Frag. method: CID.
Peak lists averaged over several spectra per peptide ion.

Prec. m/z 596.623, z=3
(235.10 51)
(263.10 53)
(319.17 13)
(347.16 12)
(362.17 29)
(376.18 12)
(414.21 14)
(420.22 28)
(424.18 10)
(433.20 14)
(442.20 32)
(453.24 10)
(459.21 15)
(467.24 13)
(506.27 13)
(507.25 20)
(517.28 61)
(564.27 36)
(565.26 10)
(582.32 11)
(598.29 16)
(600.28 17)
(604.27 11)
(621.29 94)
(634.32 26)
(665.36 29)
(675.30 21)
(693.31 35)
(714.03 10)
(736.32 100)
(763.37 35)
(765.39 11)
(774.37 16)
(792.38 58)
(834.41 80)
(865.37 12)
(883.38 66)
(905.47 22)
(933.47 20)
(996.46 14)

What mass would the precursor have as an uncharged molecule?
1786.847 Da, found by subtracting 1.00728 from the m/z and multiplying the difference by 3.

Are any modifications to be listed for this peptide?
No, nothing to report.

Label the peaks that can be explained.
y(3) +GSR at 319.17, y(4) +T at 420.22, y(5) +S at 507.25, y(6) +G at 564.27, y(7) +G at 621.29, y(8) +D at 736.32, y(9) +F at 883.38, y(9)²⁺ at 442.20, y(10) +I at 996.46, b(5) at 459.21, b(7) +YA at 693.31, b(8) +V at 792.38, b(9) +I at 905.47, y(9)-H2O at 865.37, b(6)-H2O at 604.27, b(7)-H2O at 675.30, b(8)-H2O at 774.37, int(YA) at 235.10, int(FD) at 263.10, int(IFD) at 376.18, int(IFDG) at 433.20, y(6) iso1 at 565.26

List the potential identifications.
TGTAQYAVIFDGGSTGSR
Estimated probability: 99%
Runners-up: none found